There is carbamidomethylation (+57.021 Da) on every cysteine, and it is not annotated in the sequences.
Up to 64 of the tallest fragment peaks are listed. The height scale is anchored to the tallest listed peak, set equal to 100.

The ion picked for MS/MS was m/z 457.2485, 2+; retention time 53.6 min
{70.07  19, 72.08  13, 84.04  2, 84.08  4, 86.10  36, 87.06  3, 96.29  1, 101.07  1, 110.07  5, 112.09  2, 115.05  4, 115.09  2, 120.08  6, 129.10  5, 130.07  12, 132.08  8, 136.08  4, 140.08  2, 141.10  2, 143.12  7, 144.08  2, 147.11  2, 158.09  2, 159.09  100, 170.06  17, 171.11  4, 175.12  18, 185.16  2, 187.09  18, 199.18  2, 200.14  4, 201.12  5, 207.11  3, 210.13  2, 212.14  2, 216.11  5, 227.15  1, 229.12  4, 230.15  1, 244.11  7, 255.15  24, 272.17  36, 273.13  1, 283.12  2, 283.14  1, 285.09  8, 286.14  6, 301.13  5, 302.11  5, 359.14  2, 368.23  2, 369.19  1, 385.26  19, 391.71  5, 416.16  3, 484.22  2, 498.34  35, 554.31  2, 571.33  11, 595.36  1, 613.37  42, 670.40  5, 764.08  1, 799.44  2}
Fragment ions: 175.12 y1, 272.17 y2, 385.26 y3, 498.34 y4, 613.37 y5, 799.44 y6, 115.05 b2, 301.13 b3, 416.16 b4, 158.09 y1-NH3, 255.15 y2-NH3, 368.23 y3-NH3, 391.71 y6-NH3^2+, 283.12 b3-H2O, 87.06 a2, 273.13 a3, 201.12 int DL-CO, 216.11 int GW-CO, 229.12 int DL, 244.11 int GW, 302.11 int WD, 359.14 int GWD, 70.07 immonium P, 86.10 immonium L/I, 112.09 immonium R-NH3, 159.09 immonium W
Interpretation: GGWDLLPR (very strong, 99%)
Modifications: none | Monoisotopic mass: 912.4818 Da | Precursor error: +0.8 ppm | Cleavages seen: 6 of 7 | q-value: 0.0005 | Measured neutral mass: 912.482 Da

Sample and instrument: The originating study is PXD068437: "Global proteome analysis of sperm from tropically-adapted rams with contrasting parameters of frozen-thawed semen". Sample species: Ovis aries. Sample conditions: strain: hair sheep. Peptides were generated by digestion with trypsin. MS used: Q Exactive Plus.